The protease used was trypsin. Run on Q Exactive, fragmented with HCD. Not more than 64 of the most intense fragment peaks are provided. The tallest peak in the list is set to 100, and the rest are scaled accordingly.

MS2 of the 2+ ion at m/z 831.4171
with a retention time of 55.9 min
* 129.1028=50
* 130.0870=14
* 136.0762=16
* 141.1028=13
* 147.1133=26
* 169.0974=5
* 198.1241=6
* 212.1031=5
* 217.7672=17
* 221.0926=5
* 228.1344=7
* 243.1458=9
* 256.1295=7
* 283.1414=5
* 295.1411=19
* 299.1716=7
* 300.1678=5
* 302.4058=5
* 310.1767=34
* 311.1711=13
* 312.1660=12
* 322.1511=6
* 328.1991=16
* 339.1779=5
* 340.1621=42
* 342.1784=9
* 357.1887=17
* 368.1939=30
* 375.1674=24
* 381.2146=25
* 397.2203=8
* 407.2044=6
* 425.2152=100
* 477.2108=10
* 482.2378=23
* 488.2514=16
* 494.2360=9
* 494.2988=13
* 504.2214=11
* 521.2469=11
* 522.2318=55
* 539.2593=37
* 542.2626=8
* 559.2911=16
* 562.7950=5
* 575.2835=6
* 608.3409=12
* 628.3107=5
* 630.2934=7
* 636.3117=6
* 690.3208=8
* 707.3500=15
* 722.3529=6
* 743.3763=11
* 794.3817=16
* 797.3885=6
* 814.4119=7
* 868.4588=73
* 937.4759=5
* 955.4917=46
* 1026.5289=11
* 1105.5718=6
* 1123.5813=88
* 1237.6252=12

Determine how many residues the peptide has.
The peptide is 14 residues long.

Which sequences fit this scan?
1) [Gln->pyro-Glu]-QAK[GG]NPASPYNLAYK (firm)

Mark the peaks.
y1-H2O at 129.1028, y1-NH3 at 130.0870, immonium Y at 136.0762, int. PA-CO at 141.1028, y1 at 147.1133, int. PA at 169.0974, int. NP at 212.1031, int. NL at 228.1344, int. PAS at 256.1295, int. NPA at 283.1414, int. NLA at 299.1716, y2 at 310.1767, int. K[GG]N at 357.1887, int. PYN at 375.1674, y3 at 381.2146, a3 at 397.2203, b3-H2O at 407.2044, b3 at 425.2152, int. PYNL at 488.2514, y4 at 494.2988, b4-H2O at 521.2469, b4-NH3 at 522.2318, b4 at 539.2593, int. PYNLA at 559.2911, y5 at 608.3409, int. PASPYN at 630.2934, b5 at 636.3117, b6-NH3 at 690.3208, b6 at 707.3500, int. PYNLAY at 722.3529, b7 at 794.3817, y7 at 868.4588, y8-H2O at 937.4759, y8 at 955.4917, y9 at 1026.5289, y10-H2O at 1105.5718, y10 at 1123.5813, y11 at 1237.6252